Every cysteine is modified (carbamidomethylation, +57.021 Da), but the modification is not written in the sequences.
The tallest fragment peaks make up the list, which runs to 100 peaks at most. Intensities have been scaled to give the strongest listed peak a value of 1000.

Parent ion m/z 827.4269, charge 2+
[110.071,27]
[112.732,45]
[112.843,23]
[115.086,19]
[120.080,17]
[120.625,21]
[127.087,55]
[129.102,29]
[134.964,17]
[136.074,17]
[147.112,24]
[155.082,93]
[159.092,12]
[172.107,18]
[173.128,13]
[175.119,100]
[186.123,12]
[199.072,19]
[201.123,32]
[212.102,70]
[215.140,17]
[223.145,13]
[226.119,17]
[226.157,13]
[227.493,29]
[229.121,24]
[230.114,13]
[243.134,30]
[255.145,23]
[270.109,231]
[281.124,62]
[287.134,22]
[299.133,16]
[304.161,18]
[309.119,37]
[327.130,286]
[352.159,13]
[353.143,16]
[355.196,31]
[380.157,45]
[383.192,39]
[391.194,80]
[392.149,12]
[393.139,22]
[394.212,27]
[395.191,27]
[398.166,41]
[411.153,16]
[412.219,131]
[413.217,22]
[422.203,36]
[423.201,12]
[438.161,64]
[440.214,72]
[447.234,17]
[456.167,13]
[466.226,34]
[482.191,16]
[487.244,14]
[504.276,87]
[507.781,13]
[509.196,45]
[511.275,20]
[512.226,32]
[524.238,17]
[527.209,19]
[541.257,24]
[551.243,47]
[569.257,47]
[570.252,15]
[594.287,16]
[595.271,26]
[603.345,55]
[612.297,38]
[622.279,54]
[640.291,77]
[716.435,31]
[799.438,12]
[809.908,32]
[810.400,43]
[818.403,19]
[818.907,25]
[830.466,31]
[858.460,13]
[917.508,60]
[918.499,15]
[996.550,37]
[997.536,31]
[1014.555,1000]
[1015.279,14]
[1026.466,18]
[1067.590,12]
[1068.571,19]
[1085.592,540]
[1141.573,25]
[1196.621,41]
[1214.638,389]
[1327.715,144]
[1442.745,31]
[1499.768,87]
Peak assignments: 175.119 y1; 304.161 y2; 391.194 y3; 504.276 y4; 603.345 y5; 716.435 y6; 830.466 y7; 917.508 y8; 1014.555 y9; 507.781 y9²⁺; 1085.592 y10; 1214.638 y11; 1327.715 y12; 1442.745 y13; 1499.768 y14; 155.082 b2; 212.102 b3; 327.130 b4; 440.214 b5; 569.257 b6; 640.291 b7; 287.134 y2-NH3; 487.244 y4-NH3; 996.550 y9-H2O; 997.536 y9-NH3; 1067.590 y10-H2O; 1068.571 y10-NH3; 1196.621 y11-H2O; 309.119 b4-H2O; 422.203 b5-H2O; 551.243 b6-H2O; 622.279 b7-H2O; 127.087 a2; 299.133 a4; 412.219 a5; 612.297 a7; 818.907 precursor-NH3²⁺; 173.128 internal-LS-CO; 201.123 internal-LS; 215.140 internal-LE-CO; 243.134 internal-LE; 270.109 internal-PGD; 383.192 internal-PGDL
Hits:
1. GPGDLEAPSNLVLSER (confidence 99%)
Mods: none | Mass error: +1.4 ppm | Intensity explained: 76% | From protein: Collagen alpha-1(XII) chain (COL12A1, F1N401) | Species: Bos taurus

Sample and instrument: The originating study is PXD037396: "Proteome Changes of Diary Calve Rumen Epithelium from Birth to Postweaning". The material is from Bos taurus. Conditions of this sample: strain: Holstein; material: rumen epithelium. Cleaved with trypsin. Instrument used: Q Exactive HF. Fragmentation used: HCD.